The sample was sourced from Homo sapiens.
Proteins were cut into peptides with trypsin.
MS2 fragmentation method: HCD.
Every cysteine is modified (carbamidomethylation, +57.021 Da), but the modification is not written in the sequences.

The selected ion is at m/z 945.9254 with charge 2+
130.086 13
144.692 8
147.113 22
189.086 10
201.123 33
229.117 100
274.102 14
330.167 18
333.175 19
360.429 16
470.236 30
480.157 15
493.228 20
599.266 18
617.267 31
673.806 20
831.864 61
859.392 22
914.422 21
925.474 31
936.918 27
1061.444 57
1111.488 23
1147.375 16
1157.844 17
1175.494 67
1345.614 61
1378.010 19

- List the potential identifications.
  - VETSEGLNSDLEM(+15.99)HADK (99%)

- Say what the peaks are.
  y1-NH3 130.09 | y1 147.11 | TS internal 189.09 | a2 201.12 | b2 229.12 | SEG internal 274.10 | b3 330.17 | y3 333.18 | y4 470.24 | y5-H2O 599.27 | y5 617.27 | y15++ 831.86 | y7 859.39 | prec-H2O++ 936.92 | y9 1061.44 | y10 1175.49 | y12 1345.61

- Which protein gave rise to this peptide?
  Centromere protein F (CENPF, P49454), residues 1860 to 1876.

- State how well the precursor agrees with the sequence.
  We calculate m/z 945.9229, so the error is +2.6 ppm.

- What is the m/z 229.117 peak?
  Identity of m/z 229.117: b2 - the first 2 residues (VE), charge 1+.